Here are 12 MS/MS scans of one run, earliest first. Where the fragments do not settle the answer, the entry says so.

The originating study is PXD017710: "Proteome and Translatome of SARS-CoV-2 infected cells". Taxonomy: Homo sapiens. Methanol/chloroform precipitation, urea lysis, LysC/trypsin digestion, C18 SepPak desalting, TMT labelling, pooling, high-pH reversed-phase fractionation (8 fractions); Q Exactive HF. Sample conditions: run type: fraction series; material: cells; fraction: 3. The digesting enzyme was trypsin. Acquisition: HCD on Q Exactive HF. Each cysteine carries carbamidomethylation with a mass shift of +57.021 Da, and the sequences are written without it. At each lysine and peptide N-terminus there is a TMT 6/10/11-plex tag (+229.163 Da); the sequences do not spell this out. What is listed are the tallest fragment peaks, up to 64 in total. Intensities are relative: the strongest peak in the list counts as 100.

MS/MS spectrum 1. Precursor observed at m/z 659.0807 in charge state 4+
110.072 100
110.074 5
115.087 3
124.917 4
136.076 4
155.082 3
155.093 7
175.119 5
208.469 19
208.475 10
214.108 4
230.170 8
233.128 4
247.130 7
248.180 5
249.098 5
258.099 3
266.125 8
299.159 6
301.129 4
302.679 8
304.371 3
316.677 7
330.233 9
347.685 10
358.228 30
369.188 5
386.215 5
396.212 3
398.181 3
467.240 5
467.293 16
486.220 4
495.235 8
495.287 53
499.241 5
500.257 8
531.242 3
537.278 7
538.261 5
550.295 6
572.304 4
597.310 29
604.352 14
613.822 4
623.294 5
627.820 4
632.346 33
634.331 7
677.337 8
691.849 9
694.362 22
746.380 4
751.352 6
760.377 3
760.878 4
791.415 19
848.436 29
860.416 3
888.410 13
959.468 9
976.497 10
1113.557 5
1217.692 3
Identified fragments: none made
Candidate sequences: no reliable match

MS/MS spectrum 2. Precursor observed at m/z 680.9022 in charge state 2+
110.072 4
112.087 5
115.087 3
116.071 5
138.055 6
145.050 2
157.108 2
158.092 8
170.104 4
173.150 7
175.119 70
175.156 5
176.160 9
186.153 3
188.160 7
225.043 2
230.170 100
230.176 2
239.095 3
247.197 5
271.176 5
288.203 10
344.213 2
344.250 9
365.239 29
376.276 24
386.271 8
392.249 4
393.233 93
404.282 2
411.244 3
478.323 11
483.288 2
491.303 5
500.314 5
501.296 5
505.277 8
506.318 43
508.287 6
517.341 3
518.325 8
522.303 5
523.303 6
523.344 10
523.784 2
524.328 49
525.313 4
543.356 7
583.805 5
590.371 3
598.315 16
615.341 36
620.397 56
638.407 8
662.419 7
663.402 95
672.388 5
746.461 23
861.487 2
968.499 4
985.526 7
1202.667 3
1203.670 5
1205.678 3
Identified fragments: none made
Candidate sequences: unidentified

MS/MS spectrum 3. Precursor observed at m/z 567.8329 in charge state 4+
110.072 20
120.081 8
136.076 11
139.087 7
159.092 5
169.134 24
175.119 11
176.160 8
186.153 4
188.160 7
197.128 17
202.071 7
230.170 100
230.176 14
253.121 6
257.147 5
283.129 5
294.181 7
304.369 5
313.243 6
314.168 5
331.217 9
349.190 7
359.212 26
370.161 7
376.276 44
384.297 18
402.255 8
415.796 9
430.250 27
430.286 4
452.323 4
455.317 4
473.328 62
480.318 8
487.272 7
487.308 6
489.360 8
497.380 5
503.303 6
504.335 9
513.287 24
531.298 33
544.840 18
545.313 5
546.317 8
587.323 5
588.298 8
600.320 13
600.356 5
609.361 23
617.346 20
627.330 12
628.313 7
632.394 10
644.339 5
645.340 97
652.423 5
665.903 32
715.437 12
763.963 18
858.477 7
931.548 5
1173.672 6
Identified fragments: none made
Candidate sequences: no peptide assigned

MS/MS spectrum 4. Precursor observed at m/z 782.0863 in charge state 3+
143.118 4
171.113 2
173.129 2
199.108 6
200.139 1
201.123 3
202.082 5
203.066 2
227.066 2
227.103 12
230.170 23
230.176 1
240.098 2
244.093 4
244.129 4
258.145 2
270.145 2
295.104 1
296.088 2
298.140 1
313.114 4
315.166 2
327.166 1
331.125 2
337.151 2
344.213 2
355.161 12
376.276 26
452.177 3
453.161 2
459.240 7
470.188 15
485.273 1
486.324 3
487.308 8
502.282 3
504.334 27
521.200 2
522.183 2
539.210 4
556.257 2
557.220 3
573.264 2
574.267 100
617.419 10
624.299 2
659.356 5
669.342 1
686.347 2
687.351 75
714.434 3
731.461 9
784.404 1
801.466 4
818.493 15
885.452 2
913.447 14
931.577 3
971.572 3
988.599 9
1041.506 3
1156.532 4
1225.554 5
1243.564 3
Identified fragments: none made
Candidate sequences: unknown

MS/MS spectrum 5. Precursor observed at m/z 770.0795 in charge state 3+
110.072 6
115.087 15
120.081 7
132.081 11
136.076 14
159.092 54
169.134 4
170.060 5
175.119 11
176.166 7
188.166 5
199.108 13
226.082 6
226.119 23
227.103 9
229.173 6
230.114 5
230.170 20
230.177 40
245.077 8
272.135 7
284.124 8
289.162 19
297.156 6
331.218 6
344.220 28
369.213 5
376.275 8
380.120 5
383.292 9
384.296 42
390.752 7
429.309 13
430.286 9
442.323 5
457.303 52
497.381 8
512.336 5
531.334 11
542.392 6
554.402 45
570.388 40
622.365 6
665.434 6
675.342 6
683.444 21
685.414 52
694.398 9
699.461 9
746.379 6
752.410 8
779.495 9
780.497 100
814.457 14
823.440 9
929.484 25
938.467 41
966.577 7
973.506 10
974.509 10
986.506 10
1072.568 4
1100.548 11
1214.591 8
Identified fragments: none made
Candidate sequences: no reliable match

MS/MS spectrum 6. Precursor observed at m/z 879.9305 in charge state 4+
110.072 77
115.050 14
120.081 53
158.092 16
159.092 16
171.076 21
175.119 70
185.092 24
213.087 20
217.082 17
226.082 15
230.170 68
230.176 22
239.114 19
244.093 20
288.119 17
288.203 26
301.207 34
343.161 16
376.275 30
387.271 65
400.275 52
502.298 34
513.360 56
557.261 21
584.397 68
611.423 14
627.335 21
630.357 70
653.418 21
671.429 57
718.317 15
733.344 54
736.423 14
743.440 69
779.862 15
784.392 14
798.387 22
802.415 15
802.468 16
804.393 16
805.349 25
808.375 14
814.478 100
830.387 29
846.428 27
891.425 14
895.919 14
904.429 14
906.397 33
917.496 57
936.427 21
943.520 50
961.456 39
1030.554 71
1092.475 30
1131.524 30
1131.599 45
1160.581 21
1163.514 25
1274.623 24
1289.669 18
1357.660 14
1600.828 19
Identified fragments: none made
Candidate sequences: not identified

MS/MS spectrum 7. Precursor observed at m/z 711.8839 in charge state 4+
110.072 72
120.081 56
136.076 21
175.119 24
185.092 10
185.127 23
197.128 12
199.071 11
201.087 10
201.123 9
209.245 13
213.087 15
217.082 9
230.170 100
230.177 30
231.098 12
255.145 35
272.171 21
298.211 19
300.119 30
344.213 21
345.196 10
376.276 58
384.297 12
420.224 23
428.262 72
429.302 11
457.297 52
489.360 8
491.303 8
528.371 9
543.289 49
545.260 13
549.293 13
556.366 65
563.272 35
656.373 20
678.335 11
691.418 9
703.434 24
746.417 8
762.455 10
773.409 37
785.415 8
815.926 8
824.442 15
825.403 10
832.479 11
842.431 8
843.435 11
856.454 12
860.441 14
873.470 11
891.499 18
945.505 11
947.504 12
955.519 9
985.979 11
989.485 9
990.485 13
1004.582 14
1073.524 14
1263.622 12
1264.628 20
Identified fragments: none made
Candidate sequences: no reliable match

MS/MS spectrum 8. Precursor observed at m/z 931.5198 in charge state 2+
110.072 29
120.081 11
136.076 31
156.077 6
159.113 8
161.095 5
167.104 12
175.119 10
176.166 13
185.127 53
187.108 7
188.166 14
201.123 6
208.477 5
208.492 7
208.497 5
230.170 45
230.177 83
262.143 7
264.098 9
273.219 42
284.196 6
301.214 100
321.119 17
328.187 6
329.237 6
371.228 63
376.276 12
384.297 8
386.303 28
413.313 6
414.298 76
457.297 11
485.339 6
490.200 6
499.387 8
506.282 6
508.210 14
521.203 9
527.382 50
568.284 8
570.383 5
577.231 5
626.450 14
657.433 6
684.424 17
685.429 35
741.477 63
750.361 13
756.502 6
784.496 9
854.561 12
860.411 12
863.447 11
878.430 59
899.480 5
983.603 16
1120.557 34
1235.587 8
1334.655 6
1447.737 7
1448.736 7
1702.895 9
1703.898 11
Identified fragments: none made
Candidate sequences: unknown

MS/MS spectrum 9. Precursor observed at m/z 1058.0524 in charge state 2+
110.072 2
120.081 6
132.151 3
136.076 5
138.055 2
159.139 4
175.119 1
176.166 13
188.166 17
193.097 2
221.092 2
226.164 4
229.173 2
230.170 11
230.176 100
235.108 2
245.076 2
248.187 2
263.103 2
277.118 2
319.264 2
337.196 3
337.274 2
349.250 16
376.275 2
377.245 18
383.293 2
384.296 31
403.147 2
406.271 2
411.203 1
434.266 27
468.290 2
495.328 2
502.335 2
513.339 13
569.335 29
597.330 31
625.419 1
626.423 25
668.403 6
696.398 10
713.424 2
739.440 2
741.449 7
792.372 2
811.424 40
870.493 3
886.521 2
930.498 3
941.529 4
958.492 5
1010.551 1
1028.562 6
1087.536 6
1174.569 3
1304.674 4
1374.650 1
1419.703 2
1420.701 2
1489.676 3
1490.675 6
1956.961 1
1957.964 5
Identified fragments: none made
Candidate sequences: no reliable match

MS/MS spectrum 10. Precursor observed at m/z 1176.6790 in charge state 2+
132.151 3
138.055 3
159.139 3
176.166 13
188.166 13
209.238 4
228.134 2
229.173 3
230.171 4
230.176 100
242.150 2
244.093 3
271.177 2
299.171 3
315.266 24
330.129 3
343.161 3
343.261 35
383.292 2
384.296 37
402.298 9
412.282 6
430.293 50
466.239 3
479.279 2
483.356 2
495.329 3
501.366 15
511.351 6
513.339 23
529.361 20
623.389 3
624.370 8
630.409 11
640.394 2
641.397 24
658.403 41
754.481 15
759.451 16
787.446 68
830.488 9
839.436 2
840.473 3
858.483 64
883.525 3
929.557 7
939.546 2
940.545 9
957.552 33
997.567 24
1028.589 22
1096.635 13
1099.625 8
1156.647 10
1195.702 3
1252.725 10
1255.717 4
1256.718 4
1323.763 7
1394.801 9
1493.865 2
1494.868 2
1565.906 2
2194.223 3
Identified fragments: none made
Candidate sequences: none found

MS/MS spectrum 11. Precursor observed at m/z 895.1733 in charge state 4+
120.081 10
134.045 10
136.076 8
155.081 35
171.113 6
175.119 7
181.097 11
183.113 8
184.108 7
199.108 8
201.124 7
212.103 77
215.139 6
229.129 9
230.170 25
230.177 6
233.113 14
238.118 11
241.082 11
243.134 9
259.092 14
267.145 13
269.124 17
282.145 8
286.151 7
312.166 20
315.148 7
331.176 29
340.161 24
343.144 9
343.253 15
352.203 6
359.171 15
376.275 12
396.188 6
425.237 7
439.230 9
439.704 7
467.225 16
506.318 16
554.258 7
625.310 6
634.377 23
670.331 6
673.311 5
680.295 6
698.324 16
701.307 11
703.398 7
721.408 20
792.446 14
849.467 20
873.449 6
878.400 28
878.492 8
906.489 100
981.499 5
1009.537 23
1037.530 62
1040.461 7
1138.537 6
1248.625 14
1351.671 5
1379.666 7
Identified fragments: none made
Candidate sequences: unknown

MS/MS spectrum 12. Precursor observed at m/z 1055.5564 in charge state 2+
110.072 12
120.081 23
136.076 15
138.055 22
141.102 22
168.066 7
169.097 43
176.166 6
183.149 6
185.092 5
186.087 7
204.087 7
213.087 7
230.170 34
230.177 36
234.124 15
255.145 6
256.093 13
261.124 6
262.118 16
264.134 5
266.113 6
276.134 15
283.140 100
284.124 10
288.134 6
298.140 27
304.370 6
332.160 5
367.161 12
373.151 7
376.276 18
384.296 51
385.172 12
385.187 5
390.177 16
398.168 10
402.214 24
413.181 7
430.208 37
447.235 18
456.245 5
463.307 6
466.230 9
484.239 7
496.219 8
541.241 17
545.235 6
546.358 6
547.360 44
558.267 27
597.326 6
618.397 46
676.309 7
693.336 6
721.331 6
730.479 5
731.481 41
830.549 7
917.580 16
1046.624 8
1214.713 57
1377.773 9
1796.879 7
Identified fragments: none made
Candidate sequences: unidentified